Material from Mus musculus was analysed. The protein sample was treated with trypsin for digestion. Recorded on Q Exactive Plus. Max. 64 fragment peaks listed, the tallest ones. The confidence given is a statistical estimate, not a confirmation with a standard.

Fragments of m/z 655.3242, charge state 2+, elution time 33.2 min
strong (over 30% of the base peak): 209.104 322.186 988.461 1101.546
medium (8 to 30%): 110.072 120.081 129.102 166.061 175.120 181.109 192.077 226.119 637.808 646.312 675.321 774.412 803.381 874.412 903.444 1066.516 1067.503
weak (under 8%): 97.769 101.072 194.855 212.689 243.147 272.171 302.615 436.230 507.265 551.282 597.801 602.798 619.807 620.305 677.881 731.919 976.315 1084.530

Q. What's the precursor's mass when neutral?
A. It is 1308.634 Da, since (m/z − 1.00728) × 2 gives that value.

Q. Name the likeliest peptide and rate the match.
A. AHLNAQAAC(cam)TPR (99%)

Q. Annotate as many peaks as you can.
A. {"b2": 209.10, "y10": 1101.55, "y9": 988.46, "b3": 322.19, "H immonium": 110.07, "y1": 175.12, "y8": 874.41, "p-18^2": 646.31, "a2": 181.11, "y6": 675.32, "y7": 803.38, "y11^2+i": 620.31, "b5": 507.27, "y11^2": 619.81, "Q immonium": 101.07, "y10-17": 1084.53, "b4": 436.23, "y2": 272.17, "y10^2": 551.28}

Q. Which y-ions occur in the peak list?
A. y1, y2, y6, y7, y8, y9, y10 and y11.

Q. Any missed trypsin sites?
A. None present.

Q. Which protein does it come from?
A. Nestin (Nes, Q6P5H2), residues 149 to 160.